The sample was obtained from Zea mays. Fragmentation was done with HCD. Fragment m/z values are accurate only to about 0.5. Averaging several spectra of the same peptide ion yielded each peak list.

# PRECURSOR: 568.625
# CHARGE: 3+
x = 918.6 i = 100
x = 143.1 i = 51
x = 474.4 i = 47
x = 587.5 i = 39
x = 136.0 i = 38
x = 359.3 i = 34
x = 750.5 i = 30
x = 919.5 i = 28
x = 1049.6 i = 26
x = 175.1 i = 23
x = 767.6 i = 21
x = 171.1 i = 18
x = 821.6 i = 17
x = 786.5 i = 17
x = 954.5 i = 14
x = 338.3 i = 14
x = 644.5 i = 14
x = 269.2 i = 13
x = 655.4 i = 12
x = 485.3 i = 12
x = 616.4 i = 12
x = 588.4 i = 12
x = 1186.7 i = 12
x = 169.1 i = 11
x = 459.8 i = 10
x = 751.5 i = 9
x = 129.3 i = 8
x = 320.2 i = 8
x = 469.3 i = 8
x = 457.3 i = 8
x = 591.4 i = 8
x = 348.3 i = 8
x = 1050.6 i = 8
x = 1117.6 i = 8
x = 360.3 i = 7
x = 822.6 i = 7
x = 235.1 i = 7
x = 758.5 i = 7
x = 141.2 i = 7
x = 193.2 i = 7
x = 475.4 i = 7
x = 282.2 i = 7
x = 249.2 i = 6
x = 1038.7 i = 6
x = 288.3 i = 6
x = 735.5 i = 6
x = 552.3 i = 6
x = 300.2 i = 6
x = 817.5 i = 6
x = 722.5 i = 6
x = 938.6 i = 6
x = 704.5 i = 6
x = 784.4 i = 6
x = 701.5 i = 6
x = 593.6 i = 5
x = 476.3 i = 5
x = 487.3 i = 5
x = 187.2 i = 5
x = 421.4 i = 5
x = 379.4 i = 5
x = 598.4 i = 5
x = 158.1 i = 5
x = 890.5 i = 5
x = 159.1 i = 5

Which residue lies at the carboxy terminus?
It is arginine (R).

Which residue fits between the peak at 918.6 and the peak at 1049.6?
The gap amounts to 131.0; the matching residue is methionine (M) at residue mass 131.0.

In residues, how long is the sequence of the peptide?
It has 15 residues.

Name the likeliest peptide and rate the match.
GLM(ox)SIHMPAYLDALR
Probability correct: 98%

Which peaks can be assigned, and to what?
y1 at 175.1, y2 at 288.3, y3 at 359.3, y4 at 474.4, y5 at 587.5, y6 at 750.5, y7 at 821.6, y8 at 918.6, y8²⁺ at 459.8, y9 at 1049.6, y10 at 1186.7, y13²⁺ at 767.6, b2 at 171.1, b6 at 655.4, b7 at 786.5, b9 at 954.5, b10 at 1117.6, y1-NH3 at 158.1, y4-NH3 at 457.3, b3-H2O at 300.2, a2 at 143.1, imm Y at 136.0, y3 iso1 at 360.3, y4 iso1 at 475.4, y5 iso1 at 588.4, y6 iso1 at 751.5, y7 iso1 at 822.6, y8 iso1 at 919.5, y9 iso1 at 1050.6

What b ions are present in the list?
b2, b6, b7, b9 and b10.

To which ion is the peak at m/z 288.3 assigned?
The annotation at m/z 288.3 is y2, which stands for the last 2 residues (LR), charge 1+.

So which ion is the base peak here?
m/z 918.6 corresponds to y8, i.e. the last 8 residues (PAYLDALR), charge 1+.

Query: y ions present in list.
y1, y2, y3, y4, y5, y6, y7, y8, y9, y10 and y13.